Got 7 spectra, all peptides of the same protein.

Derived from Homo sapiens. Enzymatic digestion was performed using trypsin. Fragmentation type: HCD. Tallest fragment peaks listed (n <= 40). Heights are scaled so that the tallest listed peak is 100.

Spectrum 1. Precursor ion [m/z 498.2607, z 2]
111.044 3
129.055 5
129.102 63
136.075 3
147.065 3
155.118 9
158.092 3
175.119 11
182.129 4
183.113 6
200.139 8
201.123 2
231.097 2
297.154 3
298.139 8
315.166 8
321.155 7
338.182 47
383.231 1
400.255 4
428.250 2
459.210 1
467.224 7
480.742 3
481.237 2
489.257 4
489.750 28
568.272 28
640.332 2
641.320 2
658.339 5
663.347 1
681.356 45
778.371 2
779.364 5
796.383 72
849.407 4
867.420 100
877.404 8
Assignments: 175.119: y1 +R; 338.182: y2 +Y; 467.224: y3 +E; 568.272: y4 +T; 681.356: y5 +L; 796.383: y6 +D; 867.420: y7 +A; 200.139: b2 +KA; 315.166: b3 +D; 428.250: b4 +L; 658.339: b6 +TE; 158.092: y1-NH3; 321.155: y2-NH3; 663.347: y5-H2O; 778.371: y6-H2O; 849.407: y7-H2O; 182.129: b2-H2O; 183.113: b2-NH3; 297.154: b3-H2O; 298.139: b3-NH3; 640.332: b6-H2O; 400.255: a4; 489.257: precursor-H2O++; 489.750: precursor-NH3++; 231.097: TE internal; 459.210: DLTE internal; 136.075: immonium Y
Likeliest peptide: KADLTEYR (confidence 0.99)

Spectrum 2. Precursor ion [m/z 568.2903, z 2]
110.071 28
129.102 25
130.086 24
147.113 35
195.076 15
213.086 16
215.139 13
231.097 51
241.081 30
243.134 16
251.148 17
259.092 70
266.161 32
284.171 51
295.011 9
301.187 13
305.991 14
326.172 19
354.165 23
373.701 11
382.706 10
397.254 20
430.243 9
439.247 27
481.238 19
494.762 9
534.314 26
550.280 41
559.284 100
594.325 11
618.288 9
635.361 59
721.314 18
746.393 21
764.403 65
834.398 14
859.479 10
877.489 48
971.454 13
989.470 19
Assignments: 147.113: y1 +K; 284.171: y2 +H; 397.254: y3 +L; 534.314: y4 +H; 635.361: y5 +T; 764.403: y6 +E; 382.706: y6++; 877.489: y7 +I; 439.247: y7++; 259.092: b2 +EE; 989.470: b8; 129.102: y1-H2O; 130.086: y1-NH3; 266.161: y2-H2O; 746.393: y6-H2O; 373.701: y6-H2O++; 859.479: y7-H2O; 430.243: y7-H2O++; 494.762: y8-H2O++; 241.081: b2-H2O; 354.165: b3-H2O; 721.314: b6-H2O; 834.398: b7-H2O; 971.454: b8-H2O; 231.097: a2; 559.284: precursor-H2O++; 215.139: EI-CO internal; 243.134: EI internal; 251.148: HL internal; 481.238: IETH internal; 110.071: immonium H
Likeliest peptide: EEIETHLHK (confidence 0.99)

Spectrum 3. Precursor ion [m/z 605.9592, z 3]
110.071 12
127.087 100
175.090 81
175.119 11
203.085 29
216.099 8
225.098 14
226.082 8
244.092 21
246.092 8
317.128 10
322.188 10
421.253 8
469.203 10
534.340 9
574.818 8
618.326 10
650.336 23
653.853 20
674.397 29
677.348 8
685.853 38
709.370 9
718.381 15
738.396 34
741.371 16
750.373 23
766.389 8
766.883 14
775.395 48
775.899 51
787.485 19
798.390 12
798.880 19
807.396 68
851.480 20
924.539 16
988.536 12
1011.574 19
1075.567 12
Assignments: 175.119: y1 +R; 322.188: y2 +F; 421.253: y3 +V; 534.340: y4 +L; 738.396: y6 +GM[Oxidation]; 851.480: y7 +L; 988.536: y8 +H; 1075.567: y9 +S; 650.336: y11++ +SH; 685.853: y12++ +A; 750.373: y13++ +E; 807.396: y14++ +N; 203.085: b2 +AM; 317.128: b3 +N; 674.397: y6-CH4SO; 787.485: y7-CH4SO; 924.539: y8-CH4SO; 1011.574: y9-CH4SO; 653.853: y12-CH4SO++; 741.371: y13-H2O++; 775.395: y14-CH4SO++; 798.390: y14-H2O++; 798.880: y14-NH3++; 175.090: a2; 216.099: NE-CO internal; 225.098: SH internal; 226.082: NE-H2O internal; 244.092: NE internal; 246.092: MN internal; 110.071: immonium H; 775.899: y14-CH4SO++ iso1
Likeliest peptide: AMNEASHSHLGM[Oxidation]LVFR (confidence 0.99)

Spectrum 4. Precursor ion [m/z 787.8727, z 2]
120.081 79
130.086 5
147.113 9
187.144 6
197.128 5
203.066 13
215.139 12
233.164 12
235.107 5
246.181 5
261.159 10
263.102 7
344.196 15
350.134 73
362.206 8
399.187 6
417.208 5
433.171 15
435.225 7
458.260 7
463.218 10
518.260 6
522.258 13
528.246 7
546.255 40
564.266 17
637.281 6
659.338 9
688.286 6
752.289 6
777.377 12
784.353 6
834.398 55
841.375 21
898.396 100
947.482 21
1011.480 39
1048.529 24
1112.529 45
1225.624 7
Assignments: 147.113: y1 +K; 246.181: y2 +V; 522.258: y4 +M[Oxidation]E; 637.281: y5 +D; 784.353: y6 +F; 841.375: y7 +G; 898.396: y8 +G; 1011.480: y9 +I; 1112.529: y10 +T; 203.066: b2 +SD; 350.134: b3 +F; 463.218: b4 +L; 564.266: b5 +T; 130.086: y1-NH3; 458.260: y4-CH4SO; 777.377: y7-CH4SO; 834.398: y8-CH4SO; 947.482: y9-CH4SO; 1048.529: y10-CH4SO; 546.255: b5-H2O; 659.338: b6-H2O; 435.225: a4; 187.144: LT-CO internal; 197.128: LT-H2O internal; 215.139: LT internal; 233.164: FL-CO internal; 235.107: DF-CO internal; 261.159: FL internal; 263.102: DF internal; 344.196: FLT-H2O internal; 362.206: FLT internal; 120.081: immonium F
Likeliest peptide: SDFLTIGGFDM[Oxidation]EVK (confidence 0.99)

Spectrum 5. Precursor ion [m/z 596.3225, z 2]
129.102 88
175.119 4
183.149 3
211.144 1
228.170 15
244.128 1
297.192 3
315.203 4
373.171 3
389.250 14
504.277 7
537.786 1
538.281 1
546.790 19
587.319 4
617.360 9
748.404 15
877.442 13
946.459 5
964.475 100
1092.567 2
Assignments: 175.119: y1 +R; 389.250: y3 +IT; 504.277: y4 +D; 617.360: y5 +I; 748.404: y6 +M; 877.442: y7 +E; 964.475: y8 +S; 1092.567: y9 +K; 546.790: y9++; 228.170: b2 +VK; 315.203: b3 +S; 946.459: y8-H2O; 537.786: y9-H2O++; 538.281: y9-NH3++; 211.144: b2-NH3; 297.192: b3-H2O; 587.319: precursor-H2O++
Likeliest peptide: VKSEMIDITR (confidence 0.99)

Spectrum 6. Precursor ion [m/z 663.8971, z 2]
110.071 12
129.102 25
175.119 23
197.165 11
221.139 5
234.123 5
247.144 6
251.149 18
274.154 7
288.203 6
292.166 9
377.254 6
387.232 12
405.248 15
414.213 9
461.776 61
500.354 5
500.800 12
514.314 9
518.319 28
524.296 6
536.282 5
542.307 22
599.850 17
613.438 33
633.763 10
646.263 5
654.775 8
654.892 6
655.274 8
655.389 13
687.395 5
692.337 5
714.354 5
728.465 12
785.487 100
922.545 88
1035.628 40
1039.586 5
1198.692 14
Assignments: 175.119: y1 +R; 288.203: y2 +I; 500.354: y4 +IV; 613.438: y5 +L; 728.465: y6 +D; 785.487: y7 +G; 922.545: y8 +H; 461.776: y8++; 1035.628: y9 +L; 518.319: y9++; 1198.692: y10 +Y; 599.850: y10++; 292.166: b2 +KY; 405.248: b3 +L; 542.307: b4 +H; 714.354: b6 +GD; 1039.586: b9 +LIV; 274.154: b2-H2O; 524.296: b4-H2O; 377.254: a3; 514.314: a4; 654.892: precursor-H2O++; 655.389: precursor-NH3++; 251.149: LH internal; 414.213: YLH internal; 110.071: immonium H
Likeliest peptide: KYLHGDLIVIR (confidence 0.99)

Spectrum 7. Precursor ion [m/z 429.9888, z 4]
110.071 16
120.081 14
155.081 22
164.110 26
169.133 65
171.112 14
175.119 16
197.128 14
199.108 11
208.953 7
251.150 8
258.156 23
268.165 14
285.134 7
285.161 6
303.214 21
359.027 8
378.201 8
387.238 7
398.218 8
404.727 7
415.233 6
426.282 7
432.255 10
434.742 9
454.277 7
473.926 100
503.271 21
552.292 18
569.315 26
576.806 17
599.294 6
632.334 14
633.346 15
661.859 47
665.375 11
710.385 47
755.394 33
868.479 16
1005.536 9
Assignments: 175.119: y1 +R; 303.214: y2 +K; 432.255: y3 +E; 569.315: y4 +H; 285.161: y4++; 755.394: y5 +W; 378.201: y5++; 868.479: y6 +L; 434.742: y6++; 1005.536: y7 +H; 503.271: y7++; 576.806: y8++ +F; 633.346: y9++ +L; 661.859: y10++ +G; 710.385: y11++ +P; 473.926: y11+++; 404.727: y13++++ +PV; 199.108: b2 +TP; 415.233: y3-NH3; 552.292: y4-NH3; 171.112: a2; 155.081: PG internal; 169.133: PV-CO internal; 197.128: PV internal; 251.150: HL internal; 268.165: PGL internal; 285.134: FH internal; 398.218: LFH internal; 665.375: PGLFHL internal; 110.071: immonium H; 120.081: immonium F
Likeliest peptide: TPVPGLFHLWHEKR (confidence 0.99)

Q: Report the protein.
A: Chondroitin sulfate N-acetylgalactosaminyltransferase 2 (CSGALNACT2, Q8N6G5).

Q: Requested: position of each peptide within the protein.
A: KADLTEYR (239-246), VKSEMIDITR (260-269), SDFLTIGGFDMEVK (440-453), KYLHGDLIVIR (465-475), TPVPGLFHLWHEKR (476-489), AMNEASHSHLGMLVFR (507-522), EEIETHLHK (523-531).

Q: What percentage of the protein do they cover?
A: 15% of the sequence (82 out of 542 residues).